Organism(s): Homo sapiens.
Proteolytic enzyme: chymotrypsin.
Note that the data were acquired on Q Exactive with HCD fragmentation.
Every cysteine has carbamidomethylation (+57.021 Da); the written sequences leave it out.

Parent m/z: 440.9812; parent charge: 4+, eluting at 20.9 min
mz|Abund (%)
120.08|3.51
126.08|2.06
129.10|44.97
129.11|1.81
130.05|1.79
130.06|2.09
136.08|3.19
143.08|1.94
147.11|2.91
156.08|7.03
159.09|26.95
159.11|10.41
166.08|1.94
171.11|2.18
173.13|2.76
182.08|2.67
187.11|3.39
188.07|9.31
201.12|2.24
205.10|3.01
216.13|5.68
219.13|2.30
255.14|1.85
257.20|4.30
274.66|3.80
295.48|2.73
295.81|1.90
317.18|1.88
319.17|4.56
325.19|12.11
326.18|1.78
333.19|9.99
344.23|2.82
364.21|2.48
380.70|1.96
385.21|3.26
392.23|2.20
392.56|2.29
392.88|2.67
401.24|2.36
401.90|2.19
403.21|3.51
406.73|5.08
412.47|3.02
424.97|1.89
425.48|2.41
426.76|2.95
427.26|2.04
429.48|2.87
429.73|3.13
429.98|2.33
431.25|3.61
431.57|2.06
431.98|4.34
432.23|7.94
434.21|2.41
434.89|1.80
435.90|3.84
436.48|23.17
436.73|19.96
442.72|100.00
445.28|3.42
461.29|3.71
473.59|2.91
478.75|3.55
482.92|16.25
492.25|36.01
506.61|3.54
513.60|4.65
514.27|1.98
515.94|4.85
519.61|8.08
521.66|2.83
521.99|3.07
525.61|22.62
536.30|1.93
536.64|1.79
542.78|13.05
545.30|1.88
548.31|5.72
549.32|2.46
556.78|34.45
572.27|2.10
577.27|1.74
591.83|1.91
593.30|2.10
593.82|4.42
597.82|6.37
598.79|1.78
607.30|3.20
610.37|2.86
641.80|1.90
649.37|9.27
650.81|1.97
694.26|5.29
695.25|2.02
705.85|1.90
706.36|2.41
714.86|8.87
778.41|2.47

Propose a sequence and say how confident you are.
AAQRRGEDVETSKKW - 99%

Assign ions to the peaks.
205.10 [y1], 333.19 [y2], 461.29 [y3], 274.66 [y4^2+], 649.37 [y5], 325.19 [y5^2+], 778.41 [y6], 143.08 [b2], 385.21 [b7^2+], 442.72 [b8^2+], 295.48 [b8^3+], 492.25 [b9^2+], 556.78 [b10^2+], 607.30 [b11^2+], 650.81 [b12^2+], 714.86 [b13^2+], 519.61 [b14^3+], 598.79 [b11-NH3^2+], 641.80 [b12-H2O^2+], 705.85 [b13-H2O^2+], 436.48 [precursor-H2O^4+], 436.73 [precursor-NH3^4+], 216.13 [SK internal], 257.20 [KK internal], 344.23 [SKK internal], 445.28 [TSKK internal], 159.09 [imm(W)], 706.36 [b13-H2O^2+ isotope]

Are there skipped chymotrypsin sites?
Zero.

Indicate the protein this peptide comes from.
Endothelial differentiation-related factor 1 (EDF1, O60869), residues 30 to 44.

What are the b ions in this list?
b2, b7, b8, b9, b10, b11, b12, b13 and b14.

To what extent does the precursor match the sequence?
That is an error of -0.5 ppm, since the calculated m/z is 440.9814.